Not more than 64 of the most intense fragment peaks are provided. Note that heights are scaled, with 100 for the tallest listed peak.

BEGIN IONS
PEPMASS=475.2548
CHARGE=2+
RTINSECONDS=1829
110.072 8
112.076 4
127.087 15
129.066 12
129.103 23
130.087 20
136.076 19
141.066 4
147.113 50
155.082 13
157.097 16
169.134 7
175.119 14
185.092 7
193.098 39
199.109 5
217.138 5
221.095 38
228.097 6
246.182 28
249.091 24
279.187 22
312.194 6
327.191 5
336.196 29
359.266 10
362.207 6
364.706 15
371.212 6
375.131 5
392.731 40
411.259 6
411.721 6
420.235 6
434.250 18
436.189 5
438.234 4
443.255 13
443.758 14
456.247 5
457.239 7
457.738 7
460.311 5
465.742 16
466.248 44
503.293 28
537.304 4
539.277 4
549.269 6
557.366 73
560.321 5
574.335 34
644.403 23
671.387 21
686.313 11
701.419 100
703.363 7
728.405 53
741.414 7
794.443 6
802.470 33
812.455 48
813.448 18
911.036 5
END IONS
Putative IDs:
1. M[+15.9949]TGSPTLVK	very high, 99%
Mods: oxidation on M1
Monoisotopic mass: 948.4950 Da
Intensity explained: 52%
Backbone bonds with an ion: 8 of 8
Taxon: Homo sapiens
Observed mass: 948.495 Da
Order taken from the database: none
Interpreted peaks: 129.103: y1-H2O, 130.087: y1-NH3, 147.113: y1, 185.092: b2-CH4SO, 199.109: PT internal, 221.095: a2, 246.182: y2, 249.091: b2, 279.187: y5++, 312.194: PTL internal, 359.266: y3, 375.131: b4-H2O, 392.731: y8-H2O++, 411.259: PTLV internal, 443.255: prec-CH4SO++, 443.758: prec-CH4SO++ isotope, 460.311: y4, 466.248: prec-H2O++, 557.366: y5, 644.403: y6, 686.313: b7-H2O, 701.419: y7, 802.470: y8

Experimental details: organism=Homo sapiens. Cleavage enzyme: trypsin. The method of fragmentation was HCD.